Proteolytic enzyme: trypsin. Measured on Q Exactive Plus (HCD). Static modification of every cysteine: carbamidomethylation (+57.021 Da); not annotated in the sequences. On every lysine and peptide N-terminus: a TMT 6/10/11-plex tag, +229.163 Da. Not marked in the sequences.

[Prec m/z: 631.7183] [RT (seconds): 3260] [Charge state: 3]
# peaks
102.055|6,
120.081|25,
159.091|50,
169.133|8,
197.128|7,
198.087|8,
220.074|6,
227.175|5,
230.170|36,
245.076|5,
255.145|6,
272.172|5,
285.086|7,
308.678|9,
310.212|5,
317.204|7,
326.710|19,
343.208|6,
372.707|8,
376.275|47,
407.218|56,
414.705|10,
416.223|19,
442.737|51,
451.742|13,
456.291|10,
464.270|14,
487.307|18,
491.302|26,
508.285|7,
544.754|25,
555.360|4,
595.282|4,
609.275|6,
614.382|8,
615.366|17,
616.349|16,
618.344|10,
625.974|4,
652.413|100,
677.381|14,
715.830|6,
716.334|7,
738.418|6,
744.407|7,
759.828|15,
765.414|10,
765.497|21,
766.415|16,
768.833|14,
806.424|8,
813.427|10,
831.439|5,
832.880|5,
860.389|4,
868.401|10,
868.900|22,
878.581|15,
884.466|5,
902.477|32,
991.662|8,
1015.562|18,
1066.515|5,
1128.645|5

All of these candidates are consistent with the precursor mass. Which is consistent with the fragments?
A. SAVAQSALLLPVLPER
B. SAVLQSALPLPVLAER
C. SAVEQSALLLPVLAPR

C, sequence SAVEQSALLLPVLAPR. Matched ions (b and y): 2 for A, 2 for B and 17 for C.

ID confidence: 99%
Assignments:
y2	272.172
y3	343.208
y4	456.291
y5	555.360
y6	652.413
y6++	326.710
y7	765.497
y8	878.581
y9	991.662
b1	317.204
b3	487.307
b4	616.349
b5	744.407
b6	831.439
b7	902.477
b8	1015.562
b9	1128.645
y2-NH3	255.145
b6-H2O	813.427
b7-H2O	884.466
internal-LPV	310.212
E immonium	102.055
intact tag	230.170